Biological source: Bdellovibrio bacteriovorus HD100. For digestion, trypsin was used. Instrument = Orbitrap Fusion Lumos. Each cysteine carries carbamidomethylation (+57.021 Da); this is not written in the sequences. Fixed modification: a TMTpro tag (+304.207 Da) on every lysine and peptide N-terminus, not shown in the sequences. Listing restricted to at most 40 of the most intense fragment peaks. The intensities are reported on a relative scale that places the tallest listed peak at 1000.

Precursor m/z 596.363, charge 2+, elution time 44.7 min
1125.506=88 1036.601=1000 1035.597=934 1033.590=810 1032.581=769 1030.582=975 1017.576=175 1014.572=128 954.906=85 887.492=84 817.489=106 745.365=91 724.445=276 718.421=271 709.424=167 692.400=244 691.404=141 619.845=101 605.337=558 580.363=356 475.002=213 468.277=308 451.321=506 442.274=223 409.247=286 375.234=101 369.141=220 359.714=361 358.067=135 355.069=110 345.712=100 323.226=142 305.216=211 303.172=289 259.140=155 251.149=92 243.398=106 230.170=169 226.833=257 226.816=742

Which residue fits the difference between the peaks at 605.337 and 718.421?
A residue mass of 113.084, that of leucine or isoleucine (L/I), matches the observed gap of 113.084.

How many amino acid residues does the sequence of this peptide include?
7 residues in total.

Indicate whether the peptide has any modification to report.
Negative.

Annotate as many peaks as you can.
375.234 (y3), 724.445 (y6), 468.277 (b1), 605.337 (b2), 718.421 (b3), 817.489 (b4), 409.247 (b4^2), 259.140 (y2-NH3), 305.216 (whole tag)

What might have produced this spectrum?
YHIVVTR
P(correct): 95%

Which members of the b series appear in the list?
b1, b2, b3 and b4.

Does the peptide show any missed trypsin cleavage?
There are none.